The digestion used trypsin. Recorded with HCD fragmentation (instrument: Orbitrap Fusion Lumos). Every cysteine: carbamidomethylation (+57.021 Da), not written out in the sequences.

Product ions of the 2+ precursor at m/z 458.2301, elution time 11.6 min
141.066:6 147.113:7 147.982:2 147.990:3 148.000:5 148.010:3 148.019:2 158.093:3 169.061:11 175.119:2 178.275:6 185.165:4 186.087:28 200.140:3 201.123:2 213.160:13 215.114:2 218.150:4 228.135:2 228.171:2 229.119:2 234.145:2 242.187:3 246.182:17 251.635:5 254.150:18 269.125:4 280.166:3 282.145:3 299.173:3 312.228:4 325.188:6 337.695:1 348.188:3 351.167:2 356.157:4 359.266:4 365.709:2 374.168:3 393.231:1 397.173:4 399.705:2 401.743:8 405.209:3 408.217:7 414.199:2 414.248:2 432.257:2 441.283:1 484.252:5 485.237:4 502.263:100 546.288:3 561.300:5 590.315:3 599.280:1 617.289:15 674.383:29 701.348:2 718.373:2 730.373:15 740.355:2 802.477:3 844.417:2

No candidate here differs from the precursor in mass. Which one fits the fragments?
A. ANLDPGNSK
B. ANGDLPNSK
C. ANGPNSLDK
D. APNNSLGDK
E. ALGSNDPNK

Candidate A.

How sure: near certain
Assignments:
147.11 y1
234.15 y2
348.19 y3
405.21 y4
502.26 y5
251.64 y5++
617.29 y6
730.37 y7
844.42 y8
186.09 b2
299.17 b3
414.20 b4
484.25 y5-H2O
485.24 y5-NH3
599.28 y6-H2O
169.06 b2-NH3
282.15 b3-NH3
397.17 b4-NH3
158.09 a2
200.14 internal NL-CO
201.12 internal LD-CO
228.14 internal NL
229.12 internal LD
269.13 internal PGN
356.16 internal PGNS